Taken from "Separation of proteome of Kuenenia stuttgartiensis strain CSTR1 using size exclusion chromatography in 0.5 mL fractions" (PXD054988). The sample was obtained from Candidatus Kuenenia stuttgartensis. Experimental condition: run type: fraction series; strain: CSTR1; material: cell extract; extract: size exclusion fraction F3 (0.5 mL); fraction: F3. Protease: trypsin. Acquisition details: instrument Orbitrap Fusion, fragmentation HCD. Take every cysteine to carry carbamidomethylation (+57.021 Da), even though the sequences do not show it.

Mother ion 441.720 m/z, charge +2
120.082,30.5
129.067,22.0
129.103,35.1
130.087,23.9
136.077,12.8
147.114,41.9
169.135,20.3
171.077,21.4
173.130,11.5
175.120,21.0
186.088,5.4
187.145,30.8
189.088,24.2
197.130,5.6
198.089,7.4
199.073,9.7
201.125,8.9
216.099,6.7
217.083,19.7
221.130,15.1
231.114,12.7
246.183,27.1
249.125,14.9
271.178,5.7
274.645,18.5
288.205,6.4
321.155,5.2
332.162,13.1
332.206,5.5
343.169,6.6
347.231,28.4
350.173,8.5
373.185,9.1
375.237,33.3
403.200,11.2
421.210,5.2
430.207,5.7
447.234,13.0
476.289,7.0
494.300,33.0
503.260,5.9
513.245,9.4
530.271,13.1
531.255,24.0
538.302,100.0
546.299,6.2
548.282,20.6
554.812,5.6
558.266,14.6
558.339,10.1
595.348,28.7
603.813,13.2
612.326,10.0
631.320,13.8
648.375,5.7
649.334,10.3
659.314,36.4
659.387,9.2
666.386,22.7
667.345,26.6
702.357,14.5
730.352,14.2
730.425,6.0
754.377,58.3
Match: GASEYSLR
Match confidence: confident
Mods: none
Elemental formula: C37H59N11O14
Calculated monoisotopic mass: 881.4243 Da
Protein's organism: Kuenenia stuttgartiensis
Neutral mass: 881.425 Da
Peak annotations:
175.120 y1
288.205 y2
375.237 y3
538.302 y4
667.345 y5
754.377 y6
129.067 b2
216.099 b3
271.178 y2-17
649.334 y5-18
198.089 b3-18
136.077 immonium Y